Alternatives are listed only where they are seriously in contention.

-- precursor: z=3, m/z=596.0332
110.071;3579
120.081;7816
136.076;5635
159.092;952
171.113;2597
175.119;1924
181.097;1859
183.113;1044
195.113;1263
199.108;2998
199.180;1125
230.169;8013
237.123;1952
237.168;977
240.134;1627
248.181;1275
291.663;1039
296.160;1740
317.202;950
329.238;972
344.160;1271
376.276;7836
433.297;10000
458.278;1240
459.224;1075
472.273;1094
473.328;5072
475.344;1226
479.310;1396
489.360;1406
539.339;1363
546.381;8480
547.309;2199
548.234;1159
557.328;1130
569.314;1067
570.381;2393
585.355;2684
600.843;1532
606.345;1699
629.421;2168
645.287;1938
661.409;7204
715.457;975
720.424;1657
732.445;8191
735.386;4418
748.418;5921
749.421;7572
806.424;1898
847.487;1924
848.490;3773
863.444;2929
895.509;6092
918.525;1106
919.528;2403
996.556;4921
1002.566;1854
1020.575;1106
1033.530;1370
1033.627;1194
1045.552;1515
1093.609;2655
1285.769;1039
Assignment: (+229.16)-LRVESELGSLPK(+229.16) (90%)
PTMs: a TMT 6/10/11-plex tag on the N-terminus and a TMT 6/10/11-plex tag on K12; Formula: C74[13C]8H142N18[15N]2O23; Calculated monoisotopic mass: 1785.0766 Da; Precursor mass error: +0.7 ppm; Matched intensity: 14%; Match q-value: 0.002; From protein: Peroxisomal membrane protein 2 (Pxmp2, P42925); Position in protein: 8-19; Measured neutral mass: 1785.078 Da; Order not shown by the fragments: L1-E6, L7-G8
Peaks accounted for: [(230.17, "tag ion"), (376.28, "y1"), (473.33, "y2"), (600.84, "b9++"), (557.33, "b8++"), (472.27, "b6++"), (237.17, "y2++")]

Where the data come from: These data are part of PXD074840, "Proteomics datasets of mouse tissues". Species: Mus musculus. Tissue-resolved proteome and N-glycoproteome atlas of adult male and female C57BL/6N mice across many tissues. Each tissue was analysed as a TMT 11-plex set of five males and five females plus a pooled reference. The sample: strain: C57BL/6N; sex: male and female mixed in TMT set. Protein cleavage by trypsin. Data were collected with HCD fragmentation on Orbitrap Exploris 240.